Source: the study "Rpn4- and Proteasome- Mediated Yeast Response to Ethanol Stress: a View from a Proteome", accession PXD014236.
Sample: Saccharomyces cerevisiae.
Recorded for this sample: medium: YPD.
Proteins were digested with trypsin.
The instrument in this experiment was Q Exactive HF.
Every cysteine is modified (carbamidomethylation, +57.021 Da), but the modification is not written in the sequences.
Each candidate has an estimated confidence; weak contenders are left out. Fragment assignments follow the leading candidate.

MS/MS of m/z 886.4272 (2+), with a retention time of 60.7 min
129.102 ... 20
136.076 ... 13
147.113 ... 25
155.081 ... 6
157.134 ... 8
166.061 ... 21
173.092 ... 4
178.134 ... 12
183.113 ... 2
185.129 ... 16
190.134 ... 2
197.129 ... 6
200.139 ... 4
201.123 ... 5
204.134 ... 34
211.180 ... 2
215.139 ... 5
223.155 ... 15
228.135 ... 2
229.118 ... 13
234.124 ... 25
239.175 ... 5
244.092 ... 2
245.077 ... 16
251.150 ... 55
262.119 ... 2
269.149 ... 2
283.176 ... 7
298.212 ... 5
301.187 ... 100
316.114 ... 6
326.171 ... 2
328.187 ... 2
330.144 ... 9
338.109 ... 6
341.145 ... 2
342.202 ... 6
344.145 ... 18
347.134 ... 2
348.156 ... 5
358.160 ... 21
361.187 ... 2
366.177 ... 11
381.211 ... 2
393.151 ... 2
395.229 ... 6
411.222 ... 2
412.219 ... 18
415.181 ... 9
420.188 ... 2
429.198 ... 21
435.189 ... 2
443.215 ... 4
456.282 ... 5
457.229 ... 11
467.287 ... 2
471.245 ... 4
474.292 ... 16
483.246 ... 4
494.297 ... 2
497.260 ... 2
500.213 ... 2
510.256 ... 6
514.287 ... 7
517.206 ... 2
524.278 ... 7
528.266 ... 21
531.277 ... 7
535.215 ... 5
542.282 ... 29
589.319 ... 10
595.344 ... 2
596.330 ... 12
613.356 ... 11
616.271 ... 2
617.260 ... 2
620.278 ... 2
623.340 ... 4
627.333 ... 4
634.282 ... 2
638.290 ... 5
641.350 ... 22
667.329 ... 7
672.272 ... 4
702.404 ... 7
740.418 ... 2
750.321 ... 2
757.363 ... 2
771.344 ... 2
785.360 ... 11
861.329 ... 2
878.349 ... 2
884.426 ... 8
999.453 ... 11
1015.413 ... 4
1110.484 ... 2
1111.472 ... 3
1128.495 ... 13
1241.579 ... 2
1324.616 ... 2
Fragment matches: 147.113 y1, 204.134 y2, 301.187 y3, 531.277 y5, 251.150 b2, 366.177 b3, 638.290 b6, 785.360 b7, 884.426 b8, 999.453 b9, 1128.495 b10, 1241.579 b11, 129.102 y1-18, 283.176 y3-18, 412.219 y4-18, 627.333 y6-17, 620.278 b6-18, 1110.484 b10-18, 1111.472 b10-17, 1324.616 b12-18, 223.155 a2, 757.363 a7, 344.145 int. VDE, 358.160 int. DEI, 361.187 int. NFV, 420.188 int. GTNF, 457.229 int. VDEI
Leading candidate: LHDGTNFVDEITEPGK, 99%
Mods: none | Cleavages seen: 11 of 15 | Source protein: Alanine--tRNA ligase, mitochondrial (ALA1, P40825) | Position in protein: 532-547 | Taxon: Saccharomyces cerevisiae